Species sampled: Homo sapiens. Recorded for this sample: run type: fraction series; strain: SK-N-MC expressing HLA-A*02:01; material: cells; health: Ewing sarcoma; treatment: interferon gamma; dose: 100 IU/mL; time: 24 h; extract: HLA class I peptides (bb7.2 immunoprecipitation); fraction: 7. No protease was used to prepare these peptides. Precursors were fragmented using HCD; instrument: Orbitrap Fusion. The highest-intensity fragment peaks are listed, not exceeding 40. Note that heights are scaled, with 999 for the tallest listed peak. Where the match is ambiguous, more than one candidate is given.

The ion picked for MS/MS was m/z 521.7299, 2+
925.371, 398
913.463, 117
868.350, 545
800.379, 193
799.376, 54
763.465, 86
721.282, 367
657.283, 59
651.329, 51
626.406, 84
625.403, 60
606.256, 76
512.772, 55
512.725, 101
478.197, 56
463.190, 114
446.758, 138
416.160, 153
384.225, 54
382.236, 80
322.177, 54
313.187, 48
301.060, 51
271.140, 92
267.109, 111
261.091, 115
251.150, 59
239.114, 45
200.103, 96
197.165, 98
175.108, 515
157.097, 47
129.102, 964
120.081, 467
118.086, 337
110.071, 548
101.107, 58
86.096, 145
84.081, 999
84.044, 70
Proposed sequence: KSM(ox)DQDFGV (prob. 0.99)
Mods: oxidation on M3
Chemical formula: C43H67N11O17S
Monoisotopic mass: 1041.4437 Da
Backbone bonds with an ion: 5 of 8
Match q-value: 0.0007
Precursor neutral mass: 1041.445 Da
Ions assigned: immonium K-17 at 84.08 | b7 at 868.35 | y2 at 175.11 | immonium F at 120.08 | b8 at 925.37 | b6 at 721.28 | y1 at 118.09 | b8^2+ at 463.19 | prec-18^2+ at 512.73 | b5 at 606.26 | immonium Q-17 at 84.04 | b6-64 at 657.28 | a1 at 101.11 | b4 at 478.20 | y3 at 322.18 | y2-18 at 157.10